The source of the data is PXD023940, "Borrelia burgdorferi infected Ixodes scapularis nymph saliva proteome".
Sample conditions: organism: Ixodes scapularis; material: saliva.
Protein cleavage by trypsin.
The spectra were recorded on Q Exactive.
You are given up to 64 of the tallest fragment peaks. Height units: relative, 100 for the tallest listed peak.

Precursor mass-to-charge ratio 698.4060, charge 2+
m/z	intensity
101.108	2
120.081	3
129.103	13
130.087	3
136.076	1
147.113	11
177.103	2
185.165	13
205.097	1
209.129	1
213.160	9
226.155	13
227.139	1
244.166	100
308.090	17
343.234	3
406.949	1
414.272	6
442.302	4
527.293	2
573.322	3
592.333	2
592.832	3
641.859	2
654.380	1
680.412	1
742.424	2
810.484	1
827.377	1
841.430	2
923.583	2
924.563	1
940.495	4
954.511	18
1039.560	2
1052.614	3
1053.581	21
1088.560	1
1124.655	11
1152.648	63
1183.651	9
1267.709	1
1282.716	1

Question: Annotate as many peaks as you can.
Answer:
147.11 y1
244.17 y2
343.23 y3
442.30 y4
654.38 y6
810.48 y7
1052.61 y9
1183.65 y10
592.33 y10^2
1282.72 y11
641.86 y11^2
213.16 b2
742.42 b6
954.51 b8
1053.58 b9
527.29 b9^2
1152.65 b10
129.10 y1-H2O
130.09 y1-NH3
226.16 y2-H2O
227.14 y2-NH3
185.17 a2
1124.66 a10
101.11 immonium K
592.83 y10^2+i

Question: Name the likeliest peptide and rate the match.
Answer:
  IVMELRPDVVPK (0.99)

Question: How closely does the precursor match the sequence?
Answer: m/z calculated: 698.4051. Resulting error: +1.4 ppm.

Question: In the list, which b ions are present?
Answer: b2, b6, b8, b9 and b10.

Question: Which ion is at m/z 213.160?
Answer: That's b2 at m/z 213.160, in other words the first 2 residues (IV), charge 1+.